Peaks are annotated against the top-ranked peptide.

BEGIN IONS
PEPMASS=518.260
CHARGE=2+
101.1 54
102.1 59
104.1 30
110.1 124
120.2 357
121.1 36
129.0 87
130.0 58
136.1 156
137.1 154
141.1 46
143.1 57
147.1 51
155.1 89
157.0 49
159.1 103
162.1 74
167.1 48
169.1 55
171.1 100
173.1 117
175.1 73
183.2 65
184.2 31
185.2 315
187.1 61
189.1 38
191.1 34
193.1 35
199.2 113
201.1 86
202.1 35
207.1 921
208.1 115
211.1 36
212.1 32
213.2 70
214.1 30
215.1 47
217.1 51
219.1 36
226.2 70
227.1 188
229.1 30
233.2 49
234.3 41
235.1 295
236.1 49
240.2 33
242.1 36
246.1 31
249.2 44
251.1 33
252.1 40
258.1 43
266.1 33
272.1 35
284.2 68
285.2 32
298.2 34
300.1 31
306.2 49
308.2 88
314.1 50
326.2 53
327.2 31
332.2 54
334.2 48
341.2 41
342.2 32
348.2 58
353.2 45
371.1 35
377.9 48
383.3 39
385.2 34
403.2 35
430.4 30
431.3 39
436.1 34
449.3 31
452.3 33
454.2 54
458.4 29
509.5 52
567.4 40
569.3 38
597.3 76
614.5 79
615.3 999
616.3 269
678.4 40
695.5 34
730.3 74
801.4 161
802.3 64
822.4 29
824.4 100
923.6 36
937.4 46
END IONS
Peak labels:
185.2 y1
332.2 y2
431.3 y3
615.3 y5
308.2 y5^2
730.3 y6
801.4 y7
235.1 b2
306.2 b3
167.1 y1-H2O
314.1 y2-H2O
597.3 y5-H2O
217.1 b2-H2O
207.1 a2
120.2 imm F
616.3 y5 M+1
802.3 y7 M+1
Shortlist:
- SFADPSVFR(+10.01) | 99%
Modified residues: a heavy SILAC label on R9
Monoisotopic mass: 1034.5061 Da
Matched intensity: 46%
From protein: Zinc finger protein 668 (ZNF668, Q96K58)
Protein positions: 176-184
Neutral mass: 1034.505 Da

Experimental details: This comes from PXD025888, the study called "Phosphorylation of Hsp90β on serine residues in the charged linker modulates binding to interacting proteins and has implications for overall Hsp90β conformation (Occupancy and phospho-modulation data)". Sample source (organism): Homo sapiens. Instrument for these spectra: Orbitrap Fusion. MS2 resolution: low (0.5 m/z tolerance).